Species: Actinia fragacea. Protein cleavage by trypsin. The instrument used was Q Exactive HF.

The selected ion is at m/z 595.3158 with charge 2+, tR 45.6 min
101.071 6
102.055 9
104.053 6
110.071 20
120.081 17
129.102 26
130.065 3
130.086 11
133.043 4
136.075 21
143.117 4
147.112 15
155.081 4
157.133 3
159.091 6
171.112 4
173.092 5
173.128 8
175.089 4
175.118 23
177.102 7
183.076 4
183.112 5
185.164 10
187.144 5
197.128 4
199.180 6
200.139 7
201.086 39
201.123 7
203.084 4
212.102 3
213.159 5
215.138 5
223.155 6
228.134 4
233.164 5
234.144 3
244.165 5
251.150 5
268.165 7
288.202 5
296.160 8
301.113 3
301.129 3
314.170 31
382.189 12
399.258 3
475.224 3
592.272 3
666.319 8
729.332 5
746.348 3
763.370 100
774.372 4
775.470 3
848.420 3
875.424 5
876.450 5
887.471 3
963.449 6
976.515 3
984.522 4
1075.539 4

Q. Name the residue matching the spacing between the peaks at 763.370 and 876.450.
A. Taking the difference yields 113.080, in agreement with leucine or isoleucine (L/I), residue mass 113.084.

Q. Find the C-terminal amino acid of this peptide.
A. Arginine, symbol R.

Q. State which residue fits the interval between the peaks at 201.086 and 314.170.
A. The gap is 113.084, which matches leucine or isoleucine (L/I), residue mass 113.084.

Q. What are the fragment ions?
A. y1 = 175.118, y6 = 666.319, y7 = 763.370, y7(2+) = 382.189, y8 = 876.450, b2 = 201.086, b3 = 314.170, y5-17 = 592.272, y7-17 = 746.348, b2-18 = 183.076, b3-18 = 296.160, a1 = 102.055, a2 = 173.092, internal PG = 155.081, internal PGG = 212.102, internal IPG = 268.165, immonium Y = 136.075

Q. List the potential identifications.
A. EALIPGGVYDR
Confidence in the match: firm
Could also be: none close

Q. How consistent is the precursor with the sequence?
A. m/z (calc) = 595.3142; error = +2.7 ppm.